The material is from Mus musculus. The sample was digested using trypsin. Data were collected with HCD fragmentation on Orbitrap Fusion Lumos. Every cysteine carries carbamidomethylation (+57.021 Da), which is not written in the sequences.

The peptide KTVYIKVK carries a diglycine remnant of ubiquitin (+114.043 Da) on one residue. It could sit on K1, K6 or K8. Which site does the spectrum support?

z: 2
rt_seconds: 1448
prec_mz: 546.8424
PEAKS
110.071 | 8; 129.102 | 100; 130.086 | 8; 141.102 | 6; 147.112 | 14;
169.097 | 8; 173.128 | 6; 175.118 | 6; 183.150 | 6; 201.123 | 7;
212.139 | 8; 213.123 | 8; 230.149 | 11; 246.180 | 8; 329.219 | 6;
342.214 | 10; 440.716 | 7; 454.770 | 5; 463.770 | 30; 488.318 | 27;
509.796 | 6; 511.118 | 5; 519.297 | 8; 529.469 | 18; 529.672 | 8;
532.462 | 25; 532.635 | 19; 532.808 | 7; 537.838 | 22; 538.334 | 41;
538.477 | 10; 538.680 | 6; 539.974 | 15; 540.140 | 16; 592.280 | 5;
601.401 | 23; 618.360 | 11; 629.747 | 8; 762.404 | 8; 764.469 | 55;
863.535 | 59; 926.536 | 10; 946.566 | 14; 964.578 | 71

The site is K6, that is, KTVYIK[+114.0429]VK. The signal assigned to y1 at 147.112 and y2 at 246.180 is compatible with K6 and not with K8. A fit to y5 at 764.469, y6 at 863.535 and y7 at 964.578 is obtained with K6 and not with K1.

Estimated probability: 0.99
Fragment ions:
y1-18 129.102
y7 964.578
y6 863.535
y5 764.469
parent-17^2 538.334
y3 488.318
y4 601.401
parent-18^2 537.838
b7 946.566
y1 147.112
b2 230.149
VYIK[+114.0429] internal 618.360
K[+114.0429]V internal 342.214
b2-18 212.139
y2 246.180
b2-17 213.123
y1-17 130.086
TV internal 201.123
TV-28 internal 173.128
b3 329.219